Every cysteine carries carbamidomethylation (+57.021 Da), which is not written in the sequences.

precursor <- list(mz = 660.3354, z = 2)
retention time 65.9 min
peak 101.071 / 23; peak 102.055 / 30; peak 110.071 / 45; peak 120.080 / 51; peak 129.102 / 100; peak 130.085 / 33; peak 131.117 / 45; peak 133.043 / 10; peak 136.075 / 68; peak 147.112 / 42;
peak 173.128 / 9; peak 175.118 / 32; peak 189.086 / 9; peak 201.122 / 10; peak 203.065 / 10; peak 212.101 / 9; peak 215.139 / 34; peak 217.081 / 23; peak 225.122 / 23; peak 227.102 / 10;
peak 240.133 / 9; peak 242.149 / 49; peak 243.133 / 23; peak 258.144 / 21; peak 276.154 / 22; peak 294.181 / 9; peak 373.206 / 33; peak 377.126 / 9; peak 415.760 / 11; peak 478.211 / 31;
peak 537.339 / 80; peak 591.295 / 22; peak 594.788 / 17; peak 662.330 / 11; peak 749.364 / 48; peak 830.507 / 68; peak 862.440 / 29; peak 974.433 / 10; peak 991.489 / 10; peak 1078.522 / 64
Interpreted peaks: y1 +K 147.112; y2 +E 276.154; y4 +SD 478.211; y5 +L 591.295; y6 +A 662.330; y7 +S 749.364; y8 +I 862.440; y9 +E 991.489; y10 +S 1078.522; b2 +LQ 242.149; y1-18 129.102; y1-17 130.085; y2-18 258.144; y11-18^2+ 594.788; b2-17 225.122; immonium Q 101.071; immonium E 102.055
Peptide: LQSEISALSDEK, 0.99
Modified residues: none
Chemical formula: C55H94N14O23
Cleavages seen: 9 of 11
Protein: PH domain-containing protein (MEDL_31918, A0A8S3SN12)
Residues: 179-190
Observed mass: 1318.656 Da
Order not fixed by the main ion series: L1-Q2, S9-D10

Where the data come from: The sample was prepared from Mytilus edulis. Recorded for this sample: material: digestive gland mitochondria; extract: phosphoprotein enrichment; treatment: hypoxia-reoxygenation (10 min anoxia, 15 min reoxygenation). Protease: trypsin. The mass spectrometer used for acquisition was Q Exactive.